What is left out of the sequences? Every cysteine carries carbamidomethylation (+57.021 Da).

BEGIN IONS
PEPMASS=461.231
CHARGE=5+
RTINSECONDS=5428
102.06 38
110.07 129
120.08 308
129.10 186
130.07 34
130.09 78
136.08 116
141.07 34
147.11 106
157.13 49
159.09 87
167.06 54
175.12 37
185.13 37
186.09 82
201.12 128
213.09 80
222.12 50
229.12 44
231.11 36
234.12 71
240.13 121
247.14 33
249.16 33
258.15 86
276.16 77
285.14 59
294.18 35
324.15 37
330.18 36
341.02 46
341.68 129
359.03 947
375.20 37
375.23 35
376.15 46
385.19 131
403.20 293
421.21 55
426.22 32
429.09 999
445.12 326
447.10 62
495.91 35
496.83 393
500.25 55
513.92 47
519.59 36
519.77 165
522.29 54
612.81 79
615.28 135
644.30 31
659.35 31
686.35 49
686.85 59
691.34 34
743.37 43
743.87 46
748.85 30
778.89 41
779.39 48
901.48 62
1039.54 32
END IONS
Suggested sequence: EKYPDLANFWHELHFVEK - 99%
Mods: none; Calculated mass: 2301.1219 Da; Bond coverage: 13 of 17; From protein: Formin-like protein 3 (FMNL3, Q8IVF7); Residues the ladder does not order: E1-K2, P4-L6, E12-L13
Identified fragments: [(147.11, "y1"), (276.16, "y2"), (375.23, "y3"), (522.29, "y4"), (659.35, "y5"), (330.18, "y5²⁺"), (901.48, "y7"), (519.77, "y8²⁺"), (612.81, "y9²⁺"), (686.35, "y10²⁺"), (743.37, "y11²⁺"), (495.91, "y11³⁺"), (778.89, "y12²⁺"), (519.59, "y12³⁺"), (258.15, "b2"), (421.21, "b3"), (129.10, "y1-H2O"), (130.09, "y1-NH3"), (240.13, "b2-H2O"), (403.20, "b3-H2O"), (500.25, "b4-H2O"), (615.28, "b5-H2O"), (102.06, "a1"), (376.15, "internal YPD"), (110.07, "immonium H"), (120.08, "immonium F"), (136.08, "immonium Y"), (159.09, "immonium W"), (686.85, "y10²⁺ 13C"), (743.87, "y11²⁺ 13C"), (779.39, "y12²⁺ 13C")]

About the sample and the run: Material from Homo sapiens was analysed. The sample: material: kidney tissue; method: LC-MS/MS, Q Exactive HF. Peptides were produced with trypsin as the protease. Acquired with HCD fragmentation.